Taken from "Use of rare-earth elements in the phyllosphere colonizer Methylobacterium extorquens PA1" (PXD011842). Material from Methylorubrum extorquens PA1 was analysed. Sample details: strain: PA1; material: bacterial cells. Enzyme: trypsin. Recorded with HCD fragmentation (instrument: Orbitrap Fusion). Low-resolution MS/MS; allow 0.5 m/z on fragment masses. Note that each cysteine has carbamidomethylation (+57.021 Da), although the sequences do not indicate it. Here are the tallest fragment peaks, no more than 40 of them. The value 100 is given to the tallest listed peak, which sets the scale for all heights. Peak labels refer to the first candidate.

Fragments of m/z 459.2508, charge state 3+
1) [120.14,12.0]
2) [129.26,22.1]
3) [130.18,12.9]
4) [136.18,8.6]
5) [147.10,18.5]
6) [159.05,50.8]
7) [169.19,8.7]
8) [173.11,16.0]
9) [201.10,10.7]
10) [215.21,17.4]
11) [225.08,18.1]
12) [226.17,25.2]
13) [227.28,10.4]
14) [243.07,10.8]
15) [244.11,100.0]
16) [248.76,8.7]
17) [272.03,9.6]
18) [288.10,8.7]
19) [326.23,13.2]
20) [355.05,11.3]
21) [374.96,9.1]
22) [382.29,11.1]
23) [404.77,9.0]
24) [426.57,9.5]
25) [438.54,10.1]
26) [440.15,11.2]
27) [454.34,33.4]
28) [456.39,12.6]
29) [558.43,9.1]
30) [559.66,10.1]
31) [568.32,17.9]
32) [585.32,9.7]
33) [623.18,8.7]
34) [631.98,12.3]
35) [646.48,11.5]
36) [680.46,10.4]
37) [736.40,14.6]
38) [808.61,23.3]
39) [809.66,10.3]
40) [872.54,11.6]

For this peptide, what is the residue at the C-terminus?
Lysine (K).

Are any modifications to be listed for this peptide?
None to report.

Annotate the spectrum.
147.10 [y1], 244.11 [y2], 454.34 [y4], 808.61 [y7], 404.77 [y7^2+], 631.98 [y11^2+], 243.07 [b2], 568.32 [b5], 736.40 [b7], 215.21 [a2], 226.17 [y2-H2O or b2-NH3], 159.05 [W immonium], 809.66 [y7 M+1]

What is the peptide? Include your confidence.
LESHTPAWPIPK [almost certain]

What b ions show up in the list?
b2, b5 and b7.